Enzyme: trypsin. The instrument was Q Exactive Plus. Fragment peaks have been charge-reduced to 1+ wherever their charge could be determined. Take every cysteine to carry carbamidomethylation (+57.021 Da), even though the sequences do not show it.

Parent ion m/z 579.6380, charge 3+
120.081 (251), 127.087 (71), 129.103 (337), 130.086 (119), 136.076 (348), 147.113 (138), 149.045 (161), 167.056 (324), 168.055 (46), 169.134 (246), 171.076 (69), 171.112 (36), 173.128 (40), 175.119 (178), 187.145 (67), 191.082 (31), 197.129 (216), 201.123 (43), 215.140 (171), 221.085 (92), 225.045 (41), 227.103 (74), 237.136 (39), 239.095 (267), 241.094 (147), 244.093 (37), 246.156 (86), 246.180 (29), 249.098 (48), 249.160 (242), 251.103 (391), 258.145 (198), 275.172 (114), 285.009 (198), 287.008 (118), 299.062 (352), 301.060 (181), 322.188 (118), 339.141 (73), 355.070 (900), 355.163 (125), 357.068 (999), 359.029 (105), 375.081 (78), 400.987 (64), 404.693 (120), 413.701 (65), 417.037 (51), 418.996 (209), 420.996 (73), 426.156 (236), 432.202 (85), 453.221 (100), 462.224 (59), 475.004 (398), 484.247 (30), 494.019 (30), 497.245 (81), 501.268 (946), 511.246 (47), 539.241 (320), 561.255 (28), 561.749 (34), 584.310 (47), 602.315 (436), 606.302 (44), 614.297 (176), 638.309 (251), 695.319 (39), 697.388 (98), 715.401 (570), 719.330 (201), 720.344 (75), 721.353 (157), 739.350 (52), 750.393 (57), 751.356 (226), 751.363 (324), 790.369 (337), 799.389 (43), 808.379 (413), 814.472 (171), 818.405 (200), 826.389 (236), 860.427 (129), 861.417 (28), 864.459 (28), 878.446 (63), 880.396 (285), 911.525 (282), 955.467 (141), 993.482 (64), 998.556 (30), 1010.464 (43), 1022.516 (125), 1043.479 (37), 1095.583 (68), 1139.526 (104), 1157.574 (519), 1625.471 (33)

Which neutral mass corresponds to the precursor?
1735.892 Da, which is the difference m/z − 1.00728 multiplied by 3.

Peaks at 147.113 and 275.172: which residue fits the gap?
Gap 128.059: glutamine (Q), residue mass 128.059.

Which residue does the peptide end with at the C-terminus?
K (lysine).

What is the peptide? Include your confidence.
1. CQHIVTSPVLTPEQK (0.99)

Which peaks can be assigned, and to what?
y1 +K	147.113
y2 +Q	275.172
y4 +PE	501.268
y5 +T	602.315
y6 +L	715.401
y7 +V	814.472
y8 +P	911.525
y9 +S	998.556
b3 +CQH	426.156
b4 +I	539.241
b5 +V	638.309
b6 +T	739.350
b7 +S	826.389
b7 2+	413.701
b8 2+ +P	462.224
b9 +V	1022.516
y1-H2O	129.103
y1-NH3	130.086
y2-NH3	258.145
y4-NH3	484.247
y5-H2O	584.310
y6-H2O	697.388
b6-H2O	721.353
b7-H2O	808.379
b7-H2O 2+	404.693
b8-H2O 2+	453.221
a4	511.246
int. PEQ	355.163

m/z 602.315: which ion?
m/z 602.315 is due to y5, that is, the last 5 residues (TPEQK), charge 1+.

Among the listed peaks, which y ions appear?
y1, y2, y4, y5, y6, y7, y8 and y9.

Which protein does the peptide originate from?
YjjI family glycine radical enzyme (N7383_24350, A0AAW6SGU6), residues 13 to 27; the same sequence is also encoded elsewhere (other genes: 11).

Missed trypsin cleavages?
It has none.